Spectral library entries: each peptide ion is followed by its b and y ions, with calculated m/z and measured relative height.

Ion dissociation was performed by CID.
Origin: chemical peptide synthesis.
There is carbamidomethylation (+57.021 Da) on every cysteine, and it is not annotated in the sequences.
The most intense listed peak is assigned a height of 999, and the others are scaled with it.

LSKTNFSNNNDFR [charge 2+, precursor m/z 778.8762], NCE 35
322.187 989 y2
329.218 60 b3
389.708 10 b7^2
430.266 110 b4
433.691 30 y7^2
437.214 50 y3
446.730 10 b8^2
544.309 80 b5
551.257 110 y4
560.773 20 b10^2
614.771 20 y10^2
665.300 140 y5
678.818 709 y11^2
691.377 200 b6
722.334 320 y12^2
866.375 739 y7
892.452 50 b8
1006.495 40 b9
1013.444 390 y8
1120.538 30 b10
1127.486 500 y9
1228.534 639 y10
1235.565 999 b11
1356.629 20 y11
1382.634 50 b12

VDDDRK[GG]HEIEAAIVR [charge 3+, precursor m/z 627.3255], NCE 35
215.103 47 b2
274.187 47 y2
330.130 31 b3
387.271 125 y3
422.201 16 b6^2
445.157 94 b4
450.761 16 y8^2
458.309 281 y4
490.731 437 b7^2
519.291 203 y9^2
529.346 624 y5
555.252 874 b8^2
601.258 156 b5
611.794 999 b9^2
640.359 109 y10^2
658.388 968 y6
676.315 359 b10^2
711.834 172 b11^2
718.410 421 y11^2
747.353 312 b12^2
771.472 843 y7
775.924 219 y12^2
803.895 219 b13^2
833.437 172 y13^2
843.396 94 b6
853.429 172 b14^2
890.950 219 y14^2
900.515 421 y8
980.454 94 b7
1037.574 47 y9
1109.497 16 b8

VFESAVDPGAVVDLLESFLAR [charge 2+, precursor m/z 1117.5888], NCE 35
359.240 20 y3
376.187 20 b3
463.219 10 b4
506.309 50 y4
534.256 90 b5
593.341 80 y5
631.361 30 y11^2
633.324 100 b6
722.383 110 y6
743.917 40 y14^2
748.351 200 b7
835.467 90 y7
902.425 30 b9
929.999 20 y18^2
948.551 60 y8
973.463 130 b10
1063.578 170 y9
1072.531 120 b11
1162.647 230 y10
1171.599 60 b12
1261.715 240 y11
1286.626 10 b13
1332.752 70 y12
1389.774 70 y13
1399.710 30 b14
1486.826 999 y14
1512.794 40 b15
1601.853 440 y15
1641.837 30 b16
1700.922 110 y16
1771.959 20 y17
1858.991 20 y18
1989.021 20 b19

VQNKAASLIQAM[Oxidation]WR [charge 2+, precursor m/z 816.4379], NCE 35
342.177 91 b3
361.198 61 y2
470.272 151 b4
508.234 121 y3
541.309 272 b5
579.271 212 y4
612.346 212 b6
636.342 61 b12^2
645.853 151 y11^2
699.378 151 b7
702.874 545 y12^2
707.329 484 y5
729.382 30 b13^2
766.904 151 y13^2
820.413 91 y6
925.547 212 b9
933.497 272 y7
1020.530 636 y8
1053.605 151 b10
1091.567 848 y9
1124.642 91 b11
1162.604 999 y10
1271.678 61 b12
1290.699 121 y11
1404.742 121 y12
1457.757 61 b13